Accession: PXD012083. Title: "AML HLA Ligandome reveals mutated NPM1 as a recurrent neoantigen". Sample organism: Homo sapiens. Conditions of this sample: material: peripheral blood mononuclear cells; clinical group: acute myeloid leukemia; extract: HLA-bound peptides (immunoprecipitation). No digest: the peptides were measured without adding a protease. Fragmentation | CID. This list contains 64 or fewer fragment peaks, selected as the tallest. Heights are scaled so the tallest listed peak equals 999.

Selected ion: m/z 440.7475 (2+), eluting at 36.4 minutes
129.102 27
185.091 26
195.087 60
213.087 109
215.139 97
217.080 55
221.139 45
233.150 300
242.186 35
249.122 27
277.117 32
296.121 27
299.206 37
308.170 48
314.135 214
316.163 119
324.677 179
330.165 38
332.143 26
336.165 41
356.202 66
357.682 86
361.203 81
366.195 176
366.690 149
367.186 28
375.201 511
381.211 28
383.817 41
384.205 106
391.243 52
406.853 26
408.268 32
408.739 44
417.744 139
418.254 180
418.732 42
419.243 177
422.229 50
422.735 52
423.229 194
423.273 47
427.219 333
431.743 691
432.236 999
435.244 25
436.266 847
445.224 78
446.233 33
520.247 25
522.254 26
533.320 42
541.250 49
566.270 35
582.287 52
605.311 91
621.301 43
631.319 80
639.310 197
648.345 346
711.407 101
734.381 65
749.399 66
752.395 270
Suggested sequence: KLGHPDTL
P(correct): 99%
Competing matches: none
Mods: none | Theoretical neutral mass: 879.4814 Da | Precursor error: -1.1 ppm | Explained intensity: 80% | Organism: Homo sapiens | Residues the ladder does not order: none
Annotation: 233.150: y2, 445.224: y4, 582.287: y5, 639.310: y6, 752.395: y7, 242.186: b2, 299.206: b3, 436.266: b4, 533.320: b5, 648.345: b6, 324.677: b6++, 749.399: b7, 375.201: b7++, 215.139: y2-H2O, 330.165: y3-H2O, 427.219: y4-H2O, 621.301: y6-H2O, 734.381: y7-H2O, 418.254: b4-H2O, 419.243: b4-NH3, 631.319: b6-NH3, 316.163: b6-NH3++, 366.195: b7-H2O++, 366.690: b7-NH3++, 431.743: prec-H2O++, 432.236: prec-NH3++, 185.091: internal PD-CO, 195.087: internal GH, 213.087: internal PD, 217.080: internal DT, 296.121: internal PDT-H2O, 308.170: internal LGH, 314.135: internal PDT